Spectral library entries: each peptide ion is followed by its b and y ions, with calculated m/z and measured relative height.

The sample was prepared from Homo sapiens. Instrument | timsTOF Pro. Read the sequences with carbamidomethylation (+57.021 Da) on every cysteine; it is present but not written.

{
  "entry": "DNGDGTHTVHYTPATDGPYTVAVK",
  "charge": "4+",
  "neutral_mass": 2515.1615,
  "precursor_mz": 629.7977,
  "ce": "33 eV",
  "masses": [870.366,834.472,599.250,1034.429,841.856,246.181,517.334,389.229,949.499,416.287,680.398,560.195,1218.636,897.370,1298.540,777.451],
  "heights": [1.00,0.86,0.64,0.53,0.51,0.49,0.48,0.48,0.47,0.44,0.44,0.40,0.32,0.32,0.25,0.16],
  "ann": ["b17^2","y8","b11^2","b10","b16^2","y2","y5","y7^2","y9","y4","y6","b6","y12","b9","b12","y7"]
}

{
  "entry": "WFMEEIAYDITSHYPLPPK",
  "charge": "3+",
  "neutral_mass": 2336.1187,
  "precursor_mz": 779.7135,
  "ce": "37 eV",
  "masses": [341.218,723.281,936.973,872.451,465.195,551.355,1501.769,836.365,807.930,594.238,1076.027,1039.557,1002.493,851.477,938.509,1152.641],
  "heights": [1.00,0.97,0.93,0.90,0.86,0.83,0.75,0.68,0.67,0.66,0.57,0.55,0.48,0.45,0.40,0.20],
  "ann": ["y3","b5","y16^2","y15^2","b3","y5","y13","b6","y14^2","b4","y18^2","y9","y17^2","y7","y8","y10"]
}

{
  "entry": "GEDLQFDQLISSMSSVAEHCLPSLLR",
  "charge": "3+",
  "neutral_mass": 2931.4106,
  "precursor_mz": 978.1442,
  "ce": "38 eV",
  "masses": [1379.657,943.977,1159.563,805.336,415.182,1122.062,1046.479,543.241,887.435,843.919,1000.519,690.309,1259.625,1195.625,858.487,1195.596],
  "heights": [1.00,0.93,0.91,0.88,0.82,0.82,0.73,0.70,0.65,0.59,0.57,0.54,0.52,0.42,0.39,0.38],
  "ann": ["b25^2","y17^2","b10","b7","b4","y20^2","b9","b5","y16^2","y15^2","y18^2","b6","y22^2","y10","y7","y21^2"]
}

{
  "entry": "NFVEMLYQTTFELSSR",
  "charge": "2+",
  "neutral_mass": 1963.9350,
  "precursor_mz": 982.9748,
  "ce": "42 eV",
  "masses": [734.354,591.310,1068.532,361.187,349.183,490.230,839.426,897.417,940.473,1703.831,1344.679,462.267,1231.595,621.270,738.378,1227.571,1025.476,1604.762,1503.682,1126.524,1475.720],
  "heights": [1.00,0.70,0.70,0.66,0.62,0.60,0.54,0.41,0.41,0.32,0.31,0.29,0.27,0.25,0.24,0.23,0.20,0.18,0.17,0.12,0.06],
  "ann": ["b6","y5","y9","b3","y3","b4","y7","b7","y8","y14","y11","y4","y10","b5","y6","b10","b8","y13","b12","b9","y12"]
}